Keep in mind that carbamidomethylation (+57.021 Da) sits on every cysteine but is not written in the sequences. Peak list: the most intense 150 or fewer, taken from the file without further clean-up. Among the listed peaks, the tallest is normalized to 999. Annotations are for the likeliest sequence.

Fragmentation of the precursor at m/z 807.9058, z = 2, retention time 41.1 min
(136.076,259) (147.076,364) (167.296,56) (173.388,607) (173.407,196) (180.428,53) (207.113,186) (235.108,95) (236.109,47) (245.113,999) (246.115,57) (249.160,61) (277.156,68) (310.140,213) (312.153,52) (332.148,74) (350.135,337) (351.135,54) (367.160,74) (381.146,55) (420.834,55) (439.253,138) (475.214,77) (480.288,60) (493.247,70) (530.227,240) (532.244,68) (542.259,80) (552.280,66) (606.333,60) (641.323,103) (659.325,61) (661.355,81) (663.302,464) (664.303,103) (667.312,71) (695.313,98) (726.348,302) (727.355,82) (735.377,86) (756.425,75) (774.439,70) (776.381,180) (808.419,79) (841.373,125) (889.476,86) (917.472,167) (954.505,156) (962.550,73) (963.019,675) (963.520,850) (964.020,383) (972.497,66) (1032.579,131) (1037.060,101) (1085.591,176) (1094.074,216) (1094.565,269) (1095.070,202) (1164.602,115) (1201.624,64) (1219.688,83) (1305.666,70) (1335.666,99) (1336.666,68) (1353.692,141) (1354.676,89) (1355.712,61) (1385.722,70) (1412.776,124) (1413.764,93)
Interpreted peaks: 147.08 (y1+ +Q) | 310.14 (y2+ +Y) | 367.16 (y3+ +G) | 530.23 (y4+ +Y) | 726.35 (y6+ +PV) | 841.37 (y7+ +D) | 1164.60 (y10+ +PII) | 277.16 (b2+ +LY) | 661.36 (b6+) | 774.44 (b7+ +I) | 889.48 (b8+ +D) | 1085.59 (b10+ +PV) | 1305.67 (b12+ +YG) | 350.14 (y3-NH3+) | 756.43 (b7-H2O+) | 249.16 (a2+) | 439.25 (int. PIID) | 136.08 (imm Y) | 351.14 (y3-NH3+ iso1) | 727.36 (y6+ iso1)
Candidates:
- LYSSPIIDPVYGYQ [99%]
Elemental formula: C77H111N15O23
Protein: maltose alpha-D-glucosyltransferase (treS, A0A0D8FYM6)
Protein positions: 424-437
Taxon: Ferrimicrobium acidiphilum
Precursor neutral mass: 1613.797 Da
Specificity: one end was not made by the enzyme

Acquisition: The sample material stems from Ferrimicrobium acidiphilum DSM 19497. Experimental condition: run type: fraction series; strain: DSM 19497; material: cells; fraction: basic reverse phase fraction 11. Protease for the digest: trypsin. Which instrument and fragmentation? Orbitrap Fusion and HCD.